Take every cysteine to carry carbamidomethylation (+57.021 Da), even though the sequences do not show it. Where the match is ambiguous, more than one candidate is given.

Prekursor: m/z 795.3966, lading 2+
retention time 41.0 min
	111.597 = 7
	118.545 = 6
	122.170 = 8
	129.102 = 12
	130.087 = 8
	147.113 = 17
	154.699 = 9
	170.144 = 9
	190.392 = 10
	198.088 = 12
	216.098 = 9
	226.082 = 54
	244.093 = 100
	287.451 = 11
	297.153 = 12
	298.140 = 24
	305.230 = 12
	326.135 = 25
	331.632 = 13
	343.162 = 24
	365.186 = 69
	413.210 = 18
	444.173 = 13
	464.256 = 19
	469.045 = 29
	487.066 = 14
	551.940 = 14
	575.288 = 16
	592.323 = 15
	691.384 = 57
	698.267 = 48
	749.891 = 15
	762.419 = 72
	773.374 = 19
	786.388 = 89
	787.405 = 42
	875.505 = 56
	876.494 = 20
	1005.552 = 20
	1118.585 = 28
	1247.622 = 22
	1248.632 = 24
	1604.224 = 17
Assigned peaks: y1 +K = 147.11 | y3 +SM = 365.19 | y4 +V = 464.26 | y5 +Q = 592.32 | y6 +V = 691.38 | y7 +A = 762.42 | y8 +L = 875.51 | y10 +NE = 1118.59 | y11 +E = 1247.62 | b2 +QD = 244.09 | b3 +V = 343.16 | y1-H2O = 129.10 | y1-NH3 = 130.09 | y5-NH3 = 575.29 | b2-H2O = 226.08 | b3-NH3 = 326.14 | b6-NH3 = 698.27 | a2 = 216.10 | precursor-H2O²⁺ = 786.39 | y11 isotope = 1248.63
Rank 1: QDVENELAVQVSMK (confidence 99%)
Monoisotopic mass: 1588.7767 Da; Intensity explained: 68%; Bond coverage: 10 of 13; Protein's organism: Homo sapiens

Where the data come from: Species of origin: Homo sapiens. Protease used: trypsin. Method used for fragmentation: HCD.